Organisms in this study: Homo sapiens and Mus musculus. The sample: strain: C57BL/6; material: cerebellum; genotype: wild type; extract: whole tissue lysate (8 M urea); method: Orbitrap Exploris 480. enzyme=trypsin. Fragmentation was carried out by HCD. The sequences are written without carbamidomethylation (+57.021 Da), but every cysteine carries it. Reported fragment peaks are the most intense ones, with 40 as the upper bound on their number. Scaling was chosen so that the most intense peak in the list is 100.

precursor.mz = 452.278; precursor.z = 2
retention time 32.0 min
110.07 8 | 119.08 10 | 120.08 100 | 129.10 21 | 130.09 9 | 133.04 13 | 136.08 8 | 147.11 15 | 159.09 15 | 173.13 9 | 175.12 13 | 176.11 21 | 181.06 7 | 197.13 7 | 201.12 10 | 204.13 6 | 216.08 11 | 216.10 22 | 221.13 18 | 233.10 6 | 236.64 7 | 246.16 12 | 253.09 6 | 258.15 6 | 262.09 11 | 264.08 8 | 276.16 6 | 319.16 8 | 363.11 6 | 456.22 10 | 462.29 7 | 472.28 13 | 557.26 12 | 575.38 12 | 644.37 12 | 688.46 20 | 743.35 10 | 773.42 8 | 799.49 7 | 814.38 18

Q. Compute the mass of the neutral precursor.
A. The neutral mass is 902.541 Da, from (m/z − 1.00728) × 2.

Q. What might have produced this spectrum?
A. SQILTTLK - 99%

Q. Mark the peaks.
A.
147.11: y(1)
462.29: y(4)
575.38: y(5)
688.46: y(6)
216.10: b(2)
644.37: b(6)
129.10: y(1)-H2O
130.09: y(1)-NH3
799.49: y(7)-NH3
Probably mixed in: FTCMAWTHDGK/3 at m/z 451.86, with y(2) 204.13, y(3) 319.16, y(4) 456.22, y(6) 743.35, y(7) 814.38